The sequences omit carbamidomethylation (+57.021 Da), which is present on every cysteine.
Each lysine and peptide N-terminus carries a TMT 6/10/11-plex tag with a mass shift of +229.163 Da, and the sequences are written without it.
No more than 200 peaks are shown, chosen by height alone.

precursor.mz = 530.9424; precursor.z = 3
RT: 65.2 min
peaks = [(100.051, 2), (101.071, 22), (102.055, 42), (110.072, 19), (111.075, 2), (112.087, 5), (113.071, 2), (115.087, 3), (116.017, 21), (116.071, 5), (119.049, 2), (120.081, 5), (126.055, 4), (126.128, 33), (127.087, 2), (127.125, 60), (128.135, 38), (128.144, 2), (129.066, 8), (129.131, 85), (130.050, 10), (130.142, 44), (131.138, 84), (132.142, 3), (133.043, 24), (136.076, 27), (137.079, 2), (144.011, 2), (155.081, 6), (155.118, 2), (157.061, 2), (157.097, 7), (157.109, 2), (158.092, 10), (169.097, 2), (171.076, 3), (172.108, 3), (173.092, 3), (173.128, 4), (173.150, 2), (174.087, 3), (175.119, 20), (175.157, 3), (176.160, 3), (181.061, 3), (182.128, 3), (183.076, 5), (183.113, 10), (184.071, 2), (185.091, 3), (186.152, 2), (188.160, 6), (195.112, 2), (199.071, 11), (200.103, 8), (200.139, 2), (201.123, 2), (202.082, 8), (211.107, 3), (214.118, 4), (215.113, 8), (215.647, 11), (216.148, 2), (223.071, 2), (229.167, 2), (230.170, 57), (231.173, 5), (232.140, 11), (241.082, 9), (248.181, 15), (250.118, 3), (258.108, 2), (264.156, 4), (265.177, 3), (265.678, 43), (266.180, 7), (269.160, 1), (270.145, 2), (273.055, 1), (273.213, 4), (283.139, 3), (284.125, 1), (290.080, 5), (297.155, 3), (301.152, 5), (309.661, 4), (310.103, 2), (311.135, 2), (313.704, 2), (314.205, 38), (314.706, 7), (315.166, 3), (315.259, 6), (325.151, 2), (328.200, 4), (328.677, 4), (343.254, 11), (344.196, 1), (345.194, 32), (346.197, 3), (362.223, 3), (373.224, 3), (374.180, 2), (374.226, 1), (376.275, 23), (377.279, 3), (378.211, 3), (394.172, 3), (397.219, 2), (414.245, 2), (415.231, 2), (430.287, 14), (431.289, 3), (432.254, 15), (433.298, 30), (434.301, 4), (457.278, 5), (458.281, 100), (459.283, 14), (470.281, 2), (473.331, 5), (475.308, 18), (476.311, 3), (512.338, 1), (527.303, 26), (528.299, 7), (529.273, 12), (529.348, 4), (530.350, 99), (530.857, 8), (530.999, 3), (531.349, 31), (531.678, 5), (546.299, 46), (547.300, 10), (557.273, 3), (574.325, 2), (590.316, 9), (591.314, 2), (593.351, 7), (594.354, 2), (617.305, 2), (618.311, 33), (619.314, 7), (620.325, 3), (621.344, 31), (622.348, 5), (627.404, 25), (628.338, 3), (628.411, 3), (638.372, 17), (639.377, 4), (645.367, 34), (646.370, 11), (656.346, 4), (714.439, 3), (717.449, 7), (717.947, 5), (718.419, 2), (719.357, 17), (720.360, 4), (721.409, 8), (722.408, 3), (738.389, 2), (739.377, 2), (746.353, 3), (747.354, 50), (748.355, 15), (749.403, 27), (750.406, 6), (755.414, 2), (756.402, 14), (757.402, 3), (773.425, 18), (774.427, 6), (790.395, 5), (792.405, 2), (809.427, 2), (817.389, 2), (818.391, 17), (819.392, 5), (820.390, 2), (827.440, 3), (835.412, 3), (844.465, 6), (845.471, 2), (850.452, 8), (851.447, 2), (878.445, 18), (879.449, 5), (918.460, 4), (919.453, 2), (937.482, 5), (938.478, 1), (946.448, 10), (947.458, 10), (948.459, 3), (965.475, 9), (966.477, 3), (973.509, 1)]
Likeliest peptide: DICEAQVNSLGR
Estimated confidence: near certain
PTMs: only the fixed ones
Intensity explained: 54%
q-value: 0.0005
Peak identities: y1 175.119, y2 232.140, y4 432.254, y5 546.299, y6 645.367, y7 773.425, y8 844.465, y9 973.509, b1 345.194, b2 458.281, b3 618.311, b4 747.354, b5 818.391, b6 946.448, y1-H2O 157.109, y1-NH3 158.092, y2-NH3 215.113, y3-NH3 328.200, y4-H2O 414.245, y4-NH3 415.231, y5-NH3 529.273, y6-NH3 628.338, y7-H2O 755.414, y7-NH3 756.402, y7-H2O++ 378.211, y8-NH3 827.440, a2 430.287, a3 590.316, a4 719.357, a5 790.395, a6 918.460, int. VNS-H2O 283.139, int. NSL-H2O 297.155, int. VNS 301.152, int. NSL 315.166, immonium Q 101.071, immonium E 102.055, immonium R-NH3 112.087, immonium C(cam) 133.043, cleaved tag 230.170, tag reporter 126.128, tag reporter 127.125, tag reporter 128.135, tag reporter 129.131, tag reporter 130.142, tag reporter 131.138, tag reporter isotope 132.142, cleaved tag isotope 231.173, b1 isotope 346.197, a2 isotope 431.289, b2 isotope 459.283, y5 isotope 547.300, b3 isotope 619.314, y6 isotope 646.370, a4 isotope 720.360, b4 isotope 748.355, y7-NH3 isotope 757.402, y7 isotope 774.427, b5 isotope 819.392, b5 2nd isotope 820.390, y8 isotope 845.471, b6 isotope 947.458, b6 2nd isotope 948.459
Another precursor seems to contribute: LDYQESPPGK (3+), giving y1 376.275, y2 433.298, y3 530.350, b3 621.344, y4 627.404, y5 714.439, b4 749.403, b5 878.445, b6 965.475

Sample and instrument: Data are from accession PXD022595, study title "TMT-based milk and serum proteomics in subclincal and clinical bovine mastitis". Sample origin: Bos taurus. Sample conditions: material: serum. Digest: trypsin. Measured on Q Exactive.